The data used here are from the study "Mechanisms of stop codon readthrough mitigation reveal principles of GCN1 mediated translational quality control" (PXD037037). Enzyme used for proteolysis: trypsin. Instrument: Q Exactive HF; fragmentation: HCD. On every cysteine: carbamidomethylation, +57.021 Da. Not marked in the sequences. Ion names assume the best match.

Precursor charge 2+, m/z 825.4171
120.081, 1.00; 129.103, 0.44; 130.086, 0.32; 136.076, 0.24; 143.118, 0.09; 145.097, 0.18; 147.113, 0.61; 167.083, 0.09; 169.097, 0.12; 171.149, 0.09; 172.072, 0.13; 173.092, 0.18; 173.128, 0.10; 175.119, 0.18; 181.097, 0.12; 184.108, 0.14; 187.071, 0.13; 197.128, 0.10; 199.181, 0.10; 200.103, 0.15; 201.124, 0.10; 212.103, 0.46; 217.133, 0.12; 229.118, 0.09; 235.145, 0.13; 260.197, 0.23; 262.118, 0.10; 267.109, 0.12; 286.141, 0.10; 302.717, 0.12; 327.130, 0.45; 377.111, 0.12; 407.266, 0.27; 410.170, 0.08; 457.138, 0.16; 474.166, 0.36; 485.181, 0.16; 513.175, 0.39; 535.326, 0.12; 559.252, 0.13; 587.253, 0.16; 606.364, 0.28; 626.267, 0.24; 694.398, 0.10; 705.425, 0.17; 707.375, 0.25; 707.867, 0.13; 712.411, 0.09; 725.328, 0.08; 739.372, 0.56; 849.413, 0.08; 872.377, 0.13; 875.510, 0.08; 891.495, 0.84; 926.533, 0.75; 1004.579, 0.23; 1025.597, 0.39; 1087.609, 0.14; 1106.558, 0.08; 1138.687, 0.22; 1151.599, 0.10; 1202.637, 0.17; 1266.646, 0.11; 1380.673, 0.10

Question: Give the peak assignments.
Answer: 147.113 y1 +K; 260.197 y2 +I; 407.266 y3 +F; 535.326 y4 +Q; 606.364 y5 +A; 705.425 y6 +V; 891.495 y8 +GE; 1004.579 y9 +I; 1151.599 y10 +M[Oxidation]; 1266.646 y11 +D; 1380.673 y12 +N; 739.372 y13(2+) +P; 173.092 b2 +AT; 129.103 y1-H2O; 130.086 y1-NH3; 1087.609 y10-CH4SO; 1202.637 y11-CH4SO; 707.375 y13-CH4SO(2+); 145.097 a2; 286.141 internal GEV; 327.130 internal PND; 377.111 internal NDM[Oxidation]; 474.166 internal PNDM[Oxidation]; 587.253 internal PNDM[Oxidation]I; 120.081 imm F

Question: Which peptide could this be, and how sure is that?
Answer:
  ATPNDM[Oxidation]IGEVAQFIK, secure

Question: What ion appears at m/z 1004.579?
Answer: m/z 1004.579 is labelled y9, which refers to the last 9 residues (IGEVAQFIK), charge 1+.

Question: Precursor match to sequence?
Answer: From the calculated m/z, 825.4138, an error of +4.0 ppm follows.

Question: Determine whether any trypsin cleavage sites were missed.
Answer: No, none.